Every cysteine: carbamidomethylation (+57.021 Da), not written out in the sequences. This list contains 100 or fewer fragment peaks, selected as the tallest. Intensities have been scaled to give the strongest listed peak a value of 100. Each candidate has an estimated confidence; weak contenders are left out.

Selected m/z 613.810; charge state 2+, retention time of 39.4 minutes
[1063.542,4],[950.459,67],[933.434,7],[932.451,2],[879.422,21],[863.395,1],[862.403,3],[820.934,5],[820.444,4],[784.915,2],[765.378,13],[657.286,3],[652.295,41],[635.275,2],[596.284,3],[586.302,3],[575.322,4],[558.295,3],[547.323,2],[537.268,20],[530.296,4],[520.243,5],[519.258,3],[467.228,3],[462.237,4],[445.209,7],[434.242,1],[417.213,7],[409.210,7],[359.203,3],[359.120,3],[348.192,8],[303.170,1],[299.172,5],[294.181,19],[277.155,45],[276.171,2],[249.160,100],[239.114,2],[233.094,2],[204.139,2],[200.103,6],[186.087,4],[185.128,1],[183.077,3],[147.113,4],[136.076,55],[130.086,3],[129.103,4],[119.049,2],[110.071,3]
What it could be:
- YLANLN(deam)QDFK (0.99)
Modifications: deamidation on N6
Formula: C56H83N13O18
Explained intensity: 89%
Backbone bonds with an ion: 9 of 9
Species: Homo sapiens
Neutral mass: 1225.605 Da
Residues whose order the peaks leave open: none
Peak identities: 129.10 is y1-H2O+, 130.09 is y1-NH3+, 136.08 is Imm-Y, 147.11 is y1+, 185.13 is internal LA, 186.09 is internal AN, 249.16 is a2+, 276.17 is y2-H2O+, 277.16 is b2+, 294.18 is y2+, 299.17 is internal LAN, 348.19 is b3+, 359.12 is internal N(deam)QD, 409.21 is y3+, 434.24 is a4+, 445.21 is b4-NH3+, 462.24 is b4+, 519.26 is y4-H2O+, 520.24 is y4-NH3+, 537.27 is y4+, 547.32 is a5+, 558.30 is b5-NH3+, 575.32 is b5+, 635.28 is y5-NH3+, 652.30 is y5+, 765.38 is y6+, 862.40 is y7-NH3+, 879.42 is y7+, 932.45 is y8-H2O+, 933.43 is b8+, 950.46 is y8+, 1063.54 is y9+

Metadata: In terms of species, the sample is from Homo sapiens. Ions fragmented via HCD.